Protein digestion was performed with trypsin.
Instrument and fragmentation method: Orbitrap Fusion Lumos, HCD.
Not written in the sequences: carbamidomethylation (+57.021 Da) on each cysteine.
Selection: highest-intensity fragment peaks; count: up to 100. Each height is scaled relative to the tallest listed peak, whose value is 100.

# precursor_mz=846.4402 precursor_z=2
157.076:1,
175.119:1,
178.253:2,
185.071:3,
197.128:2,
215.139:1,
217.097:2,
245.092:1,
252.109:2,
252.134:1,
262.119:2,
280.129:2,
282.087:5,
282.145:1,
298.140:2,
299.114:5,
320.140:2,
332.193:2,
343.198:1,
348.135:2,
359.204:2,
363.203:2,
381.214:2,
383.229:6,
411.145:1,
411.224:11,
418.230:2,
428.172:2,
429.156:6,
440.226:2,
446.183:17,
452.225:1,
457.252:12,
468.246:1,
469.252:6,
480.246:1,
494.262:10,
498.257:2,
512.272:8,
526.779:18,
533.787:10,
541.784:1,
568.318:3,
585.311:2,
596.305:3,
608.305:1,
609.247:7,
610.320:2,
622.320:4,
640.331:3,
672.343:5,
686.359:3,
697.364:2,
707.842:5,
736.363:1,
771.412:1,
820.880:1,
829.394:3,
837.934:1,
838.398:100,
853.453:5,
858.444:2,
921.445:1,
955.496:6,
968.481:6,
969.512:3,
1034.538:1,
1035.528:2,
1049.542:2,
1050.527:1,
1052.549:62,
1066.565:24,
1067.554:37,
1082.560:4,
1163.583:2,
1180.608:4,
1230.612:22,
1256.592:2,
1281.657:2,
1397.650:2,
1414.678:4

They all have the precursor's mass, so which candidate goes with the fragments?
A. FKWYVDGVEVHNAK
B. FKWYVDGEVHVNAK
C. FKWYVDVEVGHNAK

Candidate A. b and y ions with a match: 9 for A, 6 for B and 6 for C.

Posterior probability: 90%
Annotation: y3 at 332.193; y4-NH3 at 452.225; y4 at 469.252; b8^2+ at 498.257; y5 at 568.318; y6 at 697.364; y8 at 853.453; y9 at 968.481; y10-H2O at 1049.542; y10-NH3 at 1050.527; y10 at 1067.554; y11 at 1230.612